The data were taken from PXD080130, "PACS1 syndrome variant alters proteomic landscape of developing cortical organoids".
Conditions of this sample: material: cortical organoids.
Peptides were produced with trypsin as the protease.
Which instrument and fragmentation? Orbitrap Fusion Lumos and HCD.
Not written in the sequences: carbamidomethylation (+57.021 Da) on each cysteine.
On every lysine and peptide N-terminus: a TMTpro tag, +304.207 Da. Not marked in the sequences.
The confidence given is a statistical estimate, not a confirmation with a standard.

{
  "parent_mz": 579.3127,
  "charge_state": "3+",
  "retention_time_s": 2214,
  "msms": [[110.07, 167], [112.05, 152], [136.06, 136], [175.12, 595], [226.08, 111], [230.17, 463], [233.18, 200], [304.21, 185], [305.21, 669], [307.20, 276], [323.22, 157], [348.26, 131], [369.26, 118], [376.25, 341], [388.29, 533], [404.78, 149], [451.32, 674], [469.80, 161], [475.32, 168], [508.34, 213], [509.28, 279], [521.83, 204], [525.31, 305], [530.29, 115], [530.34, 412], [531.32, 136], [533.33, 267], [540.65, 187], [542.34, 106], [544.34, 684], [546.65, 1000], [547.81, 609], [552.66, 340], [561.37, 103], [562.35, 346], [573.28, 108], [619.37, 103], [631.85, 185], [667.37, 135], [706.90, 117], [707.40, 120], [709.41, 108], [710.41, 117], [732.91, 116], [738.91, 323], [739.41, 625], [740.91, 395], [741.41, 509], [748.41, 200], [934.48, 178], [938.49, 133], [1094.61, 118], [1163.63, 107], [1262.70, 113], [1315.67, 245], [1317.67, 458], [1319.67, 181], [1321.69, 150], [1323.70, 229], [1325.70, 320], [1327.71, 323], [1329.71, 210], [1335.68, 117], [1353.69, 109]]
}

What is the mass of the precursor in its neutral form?
Mass (neutral) 1734.916 Da, computed as (m/z − 1.00728) × 3.

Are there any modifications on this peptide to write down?
Yes, phosphorylation on S3.

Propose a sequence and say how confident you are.
* AVS(+79.97)PSSSEKR 98%

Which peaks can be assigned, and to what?
parent-H3PO4^3 (546.65) | b3-H3PO4 (544.34) | intact tag (305.21) | y7^2 (547.81) | y1 (175.12) | b1 (376.25) | y9-H3PO4^2 (631.85) | y2^2 (304.21) | b2 (475.32) | a1 (348.26) | y7 (1094.61) | y9-H3PO4 (1262.70) | y8-H3PO4 (1163.63)